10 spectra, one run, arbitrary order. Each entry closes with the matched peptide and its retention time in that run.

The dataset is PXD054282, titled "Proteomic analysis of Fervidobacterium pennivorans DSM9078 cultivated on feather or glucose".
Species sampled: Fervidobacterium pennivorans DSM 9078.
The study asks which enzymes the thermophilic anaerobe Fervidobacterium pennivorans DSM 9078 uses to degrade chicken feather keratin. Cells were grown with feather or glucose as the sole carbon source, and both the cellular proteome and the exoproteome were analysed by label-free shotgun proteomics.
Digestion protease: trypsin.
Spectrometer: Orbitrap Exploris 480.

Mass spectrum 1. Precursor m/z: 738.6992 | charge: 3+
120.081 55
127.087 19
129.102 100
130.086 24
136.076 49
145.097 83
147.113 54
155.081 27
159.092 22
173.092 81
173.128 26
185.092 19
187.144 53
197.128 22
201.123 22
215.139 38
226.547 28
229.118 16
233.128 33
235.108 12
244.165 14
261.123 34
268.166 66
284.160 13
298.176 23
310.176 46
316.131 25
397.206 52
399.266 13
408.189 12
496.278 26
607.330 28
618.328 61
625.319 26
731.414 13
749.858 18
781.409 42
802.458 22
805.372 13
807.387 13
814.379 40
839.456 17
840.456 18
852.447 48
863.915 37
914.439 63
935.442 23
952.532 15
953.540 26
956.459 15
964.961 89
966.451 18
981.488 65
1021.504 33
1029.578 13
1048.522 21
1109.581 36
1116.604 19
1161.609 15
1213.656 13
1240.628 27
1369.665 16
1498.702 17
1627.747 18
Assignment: ATLTTVEEEMKEAGVEVSYK
Conf.: 99%
Interpreted peaks:
147.11 y1
310.18 y2
397.21 y3
496.28 y4
625.32 y5
781.41 y7
852.45 y8
981.49 y9
1109.58 y10
1240.63 y11
1369.67 y12
1498.70 y13
749.86 y13^2
1627.75 y14
814.38 y14^2
863.92 y15^2
914.44 y16^2
964.96 y17^2
1021.50 y18^2
173.09 b2
129.10 y1-18
130.09 y1-17
805.37 y14-18^2
155.08 b2-18
268.17 b3-18
956.46 b9-18
145.10 a2
173.13 TV-28 internal
187.14 TL-28 internal
197.13 TL-18 internal
201.12 TV internal
215.14 TL internal
229.12 VE internal
136.08 Imm-Y
Elution time: 76.6 minutes

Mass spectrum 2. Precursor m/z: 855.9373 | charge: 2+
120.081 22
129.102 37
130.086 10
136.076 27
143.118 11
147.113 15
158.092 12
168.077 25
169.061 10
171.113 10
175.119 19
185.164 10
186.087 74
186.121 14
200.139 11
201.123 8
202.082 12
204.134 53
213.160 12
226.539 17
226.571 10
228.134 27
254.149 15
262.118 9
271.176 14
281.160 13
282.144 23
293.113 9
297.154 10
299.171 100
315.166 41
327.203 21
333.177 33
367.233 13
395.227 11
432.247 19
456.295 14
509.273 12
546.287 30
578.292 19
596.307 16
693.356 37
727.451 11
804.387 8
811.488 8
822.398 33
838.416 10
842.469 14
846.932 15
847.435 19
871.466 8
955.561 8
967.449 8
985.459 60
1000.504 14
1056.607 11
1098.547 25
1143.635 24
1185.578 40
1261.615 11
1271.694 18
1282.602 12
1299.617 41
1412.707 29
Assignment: QGILNSLYEFNVEGK
Conf.: 99%
Interpreted peaks:
147.11 y1
204.13 y2
333.18 y3
432.25 y4
546.29 y5
693.36 y6
822.40 y7
985.46 y8
1098.55 y9
1185.58 y10
1299.62 y11
1412.71 y12
186.09 b2
299.17 b3
129.10 y1-18
130.09 y1-17
315.17 y3-18
804.39 y7-18
967.45 y8-18
1282.60 y11-17
168.08 b2-18
169.06 b2-17
281.16 b3-18
282.14 b3-17
395.23 b4-17
509.27 b5-17
596.31 b6-17
871.47 b8-18
1000.50 b9-18
1261.62 b11-18
158.09 a2
271.18 a3
846.93 prec-18^2
143.12 GI-28 internal
171.11 GI internal
200.14 LN-28 internal
201.12 SL internal
202.08 NS internal
228.13 LN internal
262.12 FN internal
293.11 YE internal
120.08 Imm-F
136.08 Imm-Y
847.44 prec-18^2 13C
Elution time: 88.5 minutes

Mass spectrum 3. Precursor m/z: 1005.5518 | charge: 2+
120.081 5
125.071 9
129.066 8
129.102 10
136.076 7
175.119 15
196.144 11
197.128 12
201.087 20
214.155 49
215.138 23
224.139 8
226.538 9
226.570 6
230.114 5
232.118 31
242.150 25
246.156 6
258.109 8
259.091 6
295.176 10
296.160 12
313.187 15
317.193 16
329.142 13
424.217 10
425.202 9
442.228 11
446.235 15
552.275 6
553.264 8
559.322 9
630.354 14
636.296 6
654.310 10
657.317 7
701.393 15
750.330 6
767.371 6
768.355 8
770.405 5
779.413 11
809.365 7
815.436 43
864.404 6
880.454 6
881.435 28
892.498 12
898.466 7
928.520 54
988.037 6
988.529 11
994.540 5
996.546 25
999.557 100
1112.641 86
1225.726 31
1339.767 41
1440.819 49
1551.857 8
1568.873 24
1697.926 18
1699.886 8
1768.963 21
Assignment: QIAEQTNLLALNAAIEAAR
Conf.: 99%
Interpreted peaks:
175.12 y1
246.16 y2
317.19 y3
446.24 y4
559.32 y5
630.35 y6
701.39 y7
815.44 y8
928.52 y9
999.56 y10
1112.64 y11
1225.73 y12
1339.77 y13
1440.82 y14
1568.87 y15
1697.93 y16
1768.96 y17
242.15 b2
313.19 b3
442.23 b4
898.47 b8
1551.86 y15-17
224.14 b2-18
295.18 b3-18
296.16 b3-17
424.22 b4-18
425.20 b4-17
552.28 b5-18
553.26 b5-17
654.31 b6-17
767.37 b7-18
768.36 b7-17
880.45 b8-18
881.44 b8-17
214.16 a2
996.55 prec-18^2
201.09 AE internal
230.11 QT internal
258.11 EQ internal
329.14 AEQ internal
Elution time: 88.5 minutes

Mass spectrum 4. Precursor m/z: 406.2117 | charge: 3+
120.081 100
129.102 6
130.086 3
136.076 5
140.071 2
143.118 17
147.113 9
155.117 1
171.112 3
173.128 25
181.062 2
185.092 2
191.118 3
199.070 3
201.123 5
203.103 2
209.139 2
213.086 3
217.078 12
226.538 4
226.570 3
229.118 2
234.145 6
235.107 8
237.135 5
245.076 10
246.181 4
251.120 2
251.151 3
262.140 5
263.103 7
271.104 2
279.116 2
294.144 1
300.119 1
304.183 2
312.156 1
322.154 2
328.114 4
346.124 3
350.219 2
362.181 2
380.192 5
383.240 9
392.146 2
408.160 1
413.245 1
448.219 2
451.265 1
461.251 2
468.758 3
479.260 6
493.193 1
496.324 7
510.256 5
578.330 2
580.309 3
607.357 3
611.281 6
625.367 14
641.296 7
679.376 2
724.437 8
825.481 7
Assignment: FDETVELHVK
Conf.: 99%
Interpreted peaks:
147.11 y1
246.18 y2
383.24 y3
496.32 y4
625.37 y5
724.44 y6
825.48 y7
413.25 y7^2
263.10 b2
392.15 b3
493.19 b4
129.10 y1-18
130.09 y1-17
607.36 y5-18
304.18 y5-18^2
468.76 y8-18^2
235.11 a2
173.13 TV-28 internal
201.12 TV internal
209.14 HV-28 internal
229.12 VE internal
237.14 HV internal
245.08 DE internal
251.15 LH internal
328.11 DET-18 internal
346.12 DET internal
350.22 LHV internal
362.18 ELH-18 internal
380.19 ELH internal
479.26 VELH internal
120.08 Imm-F
Elution time: 43.0 minutes

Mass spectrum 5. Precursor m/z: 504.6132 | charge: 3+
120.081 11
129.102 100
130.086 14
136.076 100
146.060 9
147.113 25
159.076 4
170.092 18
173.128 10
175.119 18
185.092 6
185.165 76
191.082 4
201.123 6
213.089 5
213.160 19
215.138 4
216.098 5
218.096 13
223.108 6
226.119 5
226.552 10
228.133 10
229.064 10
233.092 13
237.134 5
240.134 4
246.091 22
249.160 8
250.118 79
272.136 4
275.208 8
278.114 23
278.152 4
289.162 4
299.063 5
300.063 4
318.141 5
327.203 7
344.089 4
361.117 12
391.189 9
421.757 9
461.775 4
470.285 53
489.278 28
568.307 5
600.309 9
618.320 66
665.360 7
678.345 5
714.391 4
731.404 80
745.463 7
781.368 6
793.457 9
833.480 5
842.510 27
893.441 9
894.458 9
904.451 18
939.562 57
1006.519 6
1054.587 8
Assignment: VINMDPPGNTVVKK
Conf.: 99%
Interpreted peaks:
147.11 y1
275.21 y2
745.46 y7
842.51 y8
421.76 y8^2
939.56 y9
470.29 y9^2
1054.59 y10
213.16 b2
327.20 b3
129.10 y1-18
130.09 y1-17
461.78 y9-17^2
185.17 a2
361.12 NMD internal
568.31 PGNTVV internal
Elution time: 35.2 minutes

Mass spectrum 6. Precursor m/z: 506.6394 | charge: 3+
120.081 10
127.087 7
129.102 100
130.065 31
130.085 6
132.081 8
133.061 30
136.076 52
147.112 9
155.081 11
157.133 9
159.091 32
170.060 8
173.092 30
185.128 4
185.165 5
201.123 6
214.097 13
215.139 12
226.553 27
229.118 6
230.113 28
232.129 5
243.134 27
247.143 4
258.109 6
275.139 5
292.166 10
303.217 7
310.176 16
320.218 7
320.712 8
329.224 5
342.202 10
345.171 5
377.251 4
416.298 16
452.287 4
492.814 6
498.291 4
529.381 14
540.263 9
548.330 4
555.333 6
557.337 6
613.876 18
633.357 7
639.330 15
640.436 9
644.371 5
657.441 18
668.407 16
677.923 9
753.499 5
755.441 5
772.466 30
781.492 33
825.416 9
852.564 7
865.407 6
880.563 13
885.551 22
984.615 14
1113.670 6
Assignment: YKLEVLDQLIRK
Conf.: 99%
Interpreted peaks:
147.11 y1
303.22 y2
416.30 y3
529.38 y4
657.44 y5
329.22 y5^2
772.47 y6
885.55 y7
984.62 y8
492.81 y8^2
1113.67 y9
557.34 y9^2
613.88 y10^2
677.92 y11^2
452.29 y11^3
292.17 b2
633.36 b5
129.10 y1-18
130.09 y1-17
320.71 y5-17^2
755.44 y6-17
548.33 y9-18^2
275.14 b2-17
377.25 a3
342.20 LEV internal
136.08 Imm-Y
Elution time: 66.0 minutes

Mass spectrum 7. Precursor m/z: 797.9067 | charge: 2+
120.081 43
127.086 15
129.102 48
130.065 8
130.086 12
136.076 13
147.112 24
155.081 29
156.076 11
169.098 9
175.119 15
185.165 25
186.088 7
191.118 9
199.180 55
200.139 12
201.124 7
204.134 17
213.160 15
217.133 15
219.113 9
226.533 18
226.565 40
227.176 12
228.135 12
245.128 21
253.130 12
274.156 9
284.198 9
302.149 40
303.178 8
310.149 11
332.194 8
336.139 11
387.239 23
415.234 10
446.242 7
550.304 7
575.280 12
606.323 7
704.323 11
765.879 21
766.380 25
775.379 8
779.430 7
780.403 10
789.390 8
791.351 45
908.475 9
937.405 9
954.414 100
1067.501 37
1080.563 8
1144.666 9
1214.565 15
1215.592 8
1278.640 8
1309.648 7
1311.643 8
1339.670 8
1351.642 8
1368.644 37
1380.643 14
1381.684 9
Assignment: LIGPFIYSEENGQK
Conf.: 99%
Interpreted peaks:
147.11 y1
332.19 y3
446.24 y4
575.28 y5
704.32 y6
791.35 y7
954.41 y8
1067.50 y9
1214.57 y10
1311.64 y11
1368.64 y12
227.18 b2
284.20 b3
129.10 y1-18
130.09 y1-17
937.41 y8-17
1351.64 y12-17
199.18 a2
789.39 prec-17^2
127.09 GP-28 internal
155.08 GP internal
186.09 GQ internal
217.13 PF-28 internal
245.13 PF internal
302.15 GPF internal
415.23 IGPF internal
120.08 Imm-F
136.08 Imm-Y
Elution time: 71.0 minutes

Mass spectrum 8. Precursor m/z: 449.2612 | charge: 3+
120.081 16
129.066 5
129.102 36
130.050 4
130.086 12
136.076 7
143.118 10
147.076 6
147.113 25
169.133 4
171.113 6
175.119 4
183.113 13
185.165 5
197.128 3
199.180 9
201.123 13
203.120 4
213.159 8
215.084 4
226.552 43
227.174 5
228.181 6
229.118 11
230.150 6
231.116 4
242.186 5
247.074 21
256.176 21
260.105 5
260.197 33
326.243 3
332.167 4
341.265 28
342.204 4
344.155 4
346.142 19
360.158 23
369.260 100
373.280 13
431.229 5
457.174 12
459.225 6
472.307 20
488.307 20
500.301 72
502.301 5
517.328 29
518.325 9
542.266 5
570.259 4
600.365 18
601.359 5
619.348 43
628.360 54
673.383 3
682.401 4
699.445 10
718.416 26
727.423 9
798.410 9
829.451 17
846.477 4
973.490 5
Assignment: RVIMQVMDILK
Conf.: 99%
Interpreted peaks:
147.11 y1
260.20 y2
373.28 y3
488.31 y4
619.35 y5
718.42 y6
846.48 y7
256.18 b2
369.26 b3
500.30 b4
628.36 b5
727.42 b6
973.49 b8
129.10 y1-18
130.09 y1-17
242.19 y2-18
829.45 y7-17
120.08 b2-17^2
228.18 a2
341.27 a3
472.31 a4
600.37 a5
673.38 prec^2
185.17 VI-28 internal
199.18 IL-28 internal
201.12 DI-28 internal
203.12 VM-28 internal
213.16 VI internal
227.17 IL internal
229.12 DI internal
231.12 VM internal
247.07 MD internal
260.11 MQ internal
342.20 DIL internal
346.14 VMD internal
360.16 MDI internal
459.23 VMDI internal
Elution time: 72.8 minutes

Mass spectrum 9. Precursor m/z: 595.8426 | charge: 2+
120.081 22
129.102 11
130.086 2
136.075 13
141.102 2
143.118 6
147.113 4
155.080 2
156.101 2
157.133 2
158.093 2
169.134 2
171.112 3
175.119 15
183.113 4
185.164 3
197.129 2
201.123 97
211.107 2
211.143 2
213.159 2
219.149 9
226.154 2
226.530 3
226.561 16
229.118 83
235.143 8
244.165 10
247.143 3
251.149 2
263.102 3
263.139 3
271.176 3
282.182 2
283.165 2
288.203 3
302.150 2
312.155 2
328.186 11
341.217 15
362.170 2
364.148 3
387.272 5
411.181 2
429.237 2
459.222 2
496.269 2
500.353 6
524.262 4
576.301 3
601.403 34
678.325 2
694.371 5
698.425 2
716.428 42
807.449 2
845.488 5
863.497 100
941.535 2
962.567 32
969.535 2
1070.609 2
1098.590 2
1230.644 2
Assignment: DLVFDTIVLR
Conf.: 99%
Interpreted peaks:
175.12 y1
288.20 y2
387.27 y3
500.35 y4
601.40 y5
716.43 y6
863.50 y7
962.57 y8
229.12 b2
328.19 b3
158.09 y1-17
271.18 y2-17
698.43 y6-18
845.49 y7-18
211.11 b2-18
201.12 a2
185.16 LV-28 internal
213.16 LV internal
219.15 VF-28 internal
247.14 VF internal
263.10 FD internal
362.17 VFD internal
364.15 FDT internal
429.24 DTIV internal
120.08 Imm-F
Elution time: 96.2 minutes

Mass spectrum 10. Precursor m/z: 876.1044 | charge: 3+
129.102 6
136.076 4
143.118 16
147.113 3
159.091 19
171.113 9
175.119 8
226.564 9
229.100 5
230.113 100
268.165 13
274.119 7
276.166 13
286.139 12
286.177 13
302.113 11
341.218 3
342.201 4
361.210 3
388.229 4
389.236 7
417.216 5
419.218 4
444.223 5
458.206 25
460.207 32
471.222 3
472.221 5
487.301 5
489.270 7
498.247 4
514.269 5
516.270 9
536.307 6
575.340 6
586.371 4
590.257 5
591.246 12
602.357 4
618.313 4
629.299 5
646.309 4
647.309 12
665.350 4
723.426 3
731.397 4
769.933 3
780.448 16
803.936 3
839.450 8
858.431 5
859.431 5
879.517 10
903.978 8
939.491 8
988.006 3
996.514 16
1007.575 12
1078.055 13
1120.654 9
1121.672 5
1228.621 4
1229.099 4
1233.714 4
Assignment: AVDWYNAEANDEKLQVGHVVNVR
Conf.: 99%
Interpreted peaks:
175.12 y1
388.23 y3
487.30 y4
586.37 y5
723.43 y6
780.45 y7
879.52 y8
1007.58 y9
1120.65 y10
803.94 y14^2
839.45 y15^2
903.98 y16^2
939.49 y17^2
996.51 y18^2
1078.06 y19^2
171.11 b2
286.14 b3
472.22 b4
988.01 y18-17^2
143.12 a2
444.22 a4
341.22 LQV internal
136.08 Imm-Y
159.09 Imm-W
Elution time: 62.2 minutes